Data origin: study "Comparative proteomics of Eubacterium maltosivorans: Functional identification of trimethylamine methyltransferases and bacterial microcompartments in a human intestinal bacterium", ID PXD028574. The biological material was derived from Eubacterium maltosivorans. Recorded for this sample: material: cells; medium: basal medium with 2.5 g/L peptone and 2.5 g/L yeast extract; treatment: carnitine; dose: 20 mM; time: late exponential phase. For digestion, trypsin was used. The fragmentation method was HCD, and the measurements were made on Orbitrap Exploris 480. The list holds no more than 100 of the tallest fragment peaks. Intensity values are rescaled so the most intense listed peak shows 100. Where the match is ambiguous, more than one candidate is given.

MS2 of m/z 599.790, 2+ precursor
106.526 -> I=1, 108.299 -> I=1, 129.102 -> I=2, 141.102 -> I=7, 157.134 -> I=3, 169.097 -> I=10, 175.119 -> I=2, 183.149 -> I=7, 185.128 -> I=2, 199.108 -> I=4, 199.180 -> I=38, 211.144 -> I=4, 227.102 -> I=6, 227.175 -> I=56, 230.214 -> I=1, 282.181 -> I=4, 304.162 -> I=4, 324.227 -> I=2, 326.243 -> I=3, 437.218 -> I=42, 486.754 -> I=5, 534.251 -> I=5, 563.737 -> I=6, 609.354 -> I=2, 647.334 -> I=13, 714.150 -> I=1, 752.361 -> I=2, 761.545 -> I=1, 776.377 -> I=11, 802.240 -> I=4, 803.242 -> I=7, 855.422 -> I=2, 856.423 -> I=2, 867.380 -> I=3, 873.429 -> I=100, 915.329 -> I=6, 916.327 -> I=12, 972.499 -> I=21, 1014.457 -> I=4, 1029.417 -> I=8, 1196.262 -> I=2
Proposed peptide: IAFDEYDIGR (90%)
Molecular formula: C54H79N13O18
Matched intensity: 5%
Bonds covered: 4 of 9
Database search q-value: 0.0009
From protein: DUF4445 domain-containing protein (CPZ25_018680, A0A4P9CCF3)
Residues: 485-494
Organism: Eubacterium maltosivorans
Matched peaks: a2 = 157.134, y1 = 175.119, b2 = 185.128, y9-H2O^2 = 534.251, y6 = 752.361, y7 = 867.380, y8 = 1014.457
Probably mixed in: LIVPELTEER/2 at m/z 599.84, with b2 = 227.175, y2 = 304.162, b3 = 326.243, y5 = 647.334, y6 = 776.377, y7 = 873.429, y8 = 972.499